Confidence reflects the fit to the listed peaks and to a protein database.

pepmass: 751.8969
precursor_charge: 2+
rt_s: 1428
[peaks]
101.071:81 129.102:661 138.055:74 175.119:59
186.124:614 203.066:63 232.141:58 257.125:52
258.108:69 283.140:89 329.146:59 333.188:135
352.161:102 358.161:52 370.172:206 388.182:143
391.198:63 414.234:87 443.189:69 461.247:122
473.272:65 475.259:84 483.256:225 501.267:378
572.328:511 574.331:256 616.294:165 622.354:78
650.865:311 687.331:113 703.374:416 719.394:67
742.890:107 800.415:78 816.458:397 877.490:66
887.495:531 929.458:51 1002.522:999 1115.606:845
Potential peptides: {"SDGKLDALELQTGR": "very high"}
Mods: none
Monoisotopic mass: 1501.7736 Da
Precursor mass error: +3.7 ppm
Matched intensity: 77%
Bonds covered: 12 of 13
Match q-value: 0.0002
Source protein: Outer membrane protein assembly factor BamB (bamB, Q5X521)
Protein's organism: Legionella pneumophila
Peptide ends: one end was not made by the enzyme
What each peak is: y9 at 1002.522, y10 at 1115.606, internal GK at 186.124, y8 at 887.495, y6 at 703.374, y7 at 816.458, b5 at 501.267, y12(2+) at 650.865, y5 at 574.331, b5-H2O at 483.256, b4-H2O at 370.172, b6 at 616.294, b4 at 388.182, y3 at 333.188, y4 at 461.247, b7 at 687.331, prec-H2O(2+) at 742.890, internal DGKL at 414.234, imm Q at 101.071, y11(2+) at 622.354, b8 at 800.415, a5 at 473.272, b2 at 203.066, y1 at 175.119, y2 at 232.141, b9 at 929.458

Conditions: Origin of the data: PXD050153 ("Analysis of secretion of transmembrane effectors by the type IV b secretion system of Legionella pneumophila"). Derived from Legionella pneumophila. The digest was prepared with trypsin. Instrument: Q Exactive (fragmentation by HCD).